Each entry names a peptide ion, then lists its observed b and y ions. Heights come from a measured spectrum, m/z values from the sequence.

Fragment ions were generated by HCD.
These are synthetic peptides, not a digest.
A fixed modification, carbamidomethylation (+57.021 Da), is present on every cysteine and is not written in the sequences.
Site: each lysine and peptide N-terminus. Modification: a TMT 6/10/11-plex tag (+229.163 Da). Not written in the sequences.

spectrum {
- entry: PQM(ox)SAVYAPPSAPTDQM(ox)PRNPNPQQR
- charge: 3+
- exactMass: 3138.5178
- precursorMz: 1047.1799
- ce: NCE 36
Mass | relative abundance | label
--- | --- | ---
175.119 | 0.78 | y1
303.178 | 0.09 | y2
455.282 | 0.48 | b2
528.289 | 0.39 | y4
553.794 | 0.48 | y9 2+
602.317 | 0.13 | b3
642.332 | 0.09 | y5
689.349 | 0.13 | b4
691.341 | 0.78 | y11 2+
739.385 | 0.61 | y6
760.386 | 0.30 | b5
853.427 | 0.35 | y7
859.455 | 0.61 | b6
975.466 | 0.13 | y17 2+
1022.518 | 0.48 | b7
1023.992 | 0.30 | y18 2+
1059.511 | 0.09 | y19 2+
1093.555 | 1.00 | b8
1106.581 | 0.13 | y9
1141.043 | 0.13 | y20 2+
1190.577 | 0.09 | y21 2+
1226.095 | 0.13 | y22 2+
1269.611 | 0.09 | y23 2+
1343.129 | 0.09 | y24 2+
1758.857 | 0.04 | b15
}

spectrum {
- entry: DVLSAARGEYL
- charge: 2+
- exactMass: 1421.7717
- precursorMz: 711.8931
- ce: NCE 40
Mass | relative abundance | label
--- | --- | ---
132.102 | 0.06 | y1
295.165 | 0.22 | y2
345.197 | 1.00 | b1
444.266 | 0.45 | b2
471.782 | 0.16 | b7 2+
500.293 | 0.08 | b8 2+
557.350 | 0.34 | b3
564.814 | 0.25 | b9 2+
637.330 | 0.04 | y5
644.382 | 0.37 | b4
646.346 | 0.05 | b10 2+
708.367 | 0.04 | y6
715.419 | 0.42 | b5
779.405 | 0.08 | y7
786.456 | 0.25 | b6
866.437 | 0.27 | y8
979.521 | 0.22 | y9
1078.589 | 0.49 | y10
}